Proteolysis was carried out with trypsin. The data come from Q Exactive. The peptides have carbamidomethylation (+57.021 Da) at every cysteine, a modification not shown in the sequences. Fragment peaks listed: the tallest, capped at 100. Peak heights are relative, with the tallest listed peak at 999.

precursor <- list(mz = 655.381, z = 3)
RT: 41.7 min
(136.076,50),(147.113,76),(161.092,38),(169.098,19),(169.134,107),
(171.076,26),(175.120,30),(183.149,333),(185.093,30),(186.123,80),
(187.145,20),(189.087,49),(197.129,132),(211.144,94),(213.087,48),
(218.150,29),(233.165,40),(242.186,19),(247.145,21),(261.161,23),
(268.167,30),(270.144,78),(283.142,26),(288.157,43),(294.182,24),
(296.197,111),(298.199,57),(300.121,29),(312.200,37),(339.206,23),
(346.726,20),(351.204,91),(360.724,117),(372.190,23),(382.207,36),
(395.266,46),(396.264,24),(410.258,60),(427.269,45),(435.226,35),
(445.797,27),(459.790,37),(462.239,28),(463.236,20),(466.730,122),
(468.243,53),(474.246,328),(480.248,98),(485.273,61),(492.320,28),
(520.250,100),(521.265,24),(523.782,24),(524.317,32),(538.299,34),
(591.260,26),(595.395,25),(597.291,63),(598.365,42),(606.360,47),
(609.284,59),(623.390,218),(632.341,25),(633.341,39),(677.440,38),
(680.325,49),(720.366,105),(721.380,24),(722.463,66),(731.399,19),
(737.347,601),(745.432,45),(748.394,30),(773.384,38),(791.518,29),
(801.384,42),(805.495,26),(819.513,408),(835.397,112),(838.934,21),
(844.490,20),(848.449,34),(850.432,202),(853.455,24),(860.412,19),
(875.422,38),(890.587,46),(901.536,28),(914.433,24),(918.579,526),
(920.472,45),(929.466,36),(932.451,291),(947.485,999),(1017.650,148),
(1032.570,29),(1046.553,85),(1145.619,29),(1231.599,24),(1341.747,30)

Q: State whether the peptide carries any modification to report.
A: None.

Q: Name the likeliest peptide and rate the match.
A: LKANPVPVVVPIGAEEGFK - near certain, 99%

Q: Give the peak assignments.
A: y1 at 147.113; internal PV-28 at 169.134; internal PI-28 at 183.149; internal PV at 197.129; internal PI at 211.144; b2 at 242.186; internal PIG at 268.167; internal ANP at 283.142; y2 at 294.182; b3-17 at 296.197; b6^2+ at 312.200; internal PIGA at 339.206; y3 at 351.204; b7^2+ at 360.724; internal ANPV at 382.207; internal VPVV at 395.266; b8^2+ at 410.258; b4 at 427.269; b9^2+ at 459.790; y4-18 at 462.239; internal PIGAE at 468.243; y9^2+ at 474.246; y4 at 480.248; internal PVPVV at 492.320; y10^2+ at 523.782; b5 at 524.317; a6 at 595.395; internal PIGAEE at 597.291; b6-17 at 606.360; y5 at 609.284; b6 at 623.390; y6 at 680.325; y7 at 737.347; a8 at 791.518; b8 at 819.513; y8 at 850.432; y17-17^2+ at 853.455; a9 at 890.587; b9 at 918.579; y9-18 at 929.466; y9 at 947.485; b10 at 1017.650; y10 at 1046.553; y11 at 1145.619; y13 at 1341.747

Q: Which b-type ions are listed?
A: b2, b4, b5, b6, b7, b8, b9 and b10.

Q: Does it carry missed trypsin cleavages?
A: Yes; the enzyme missed 1, after K2.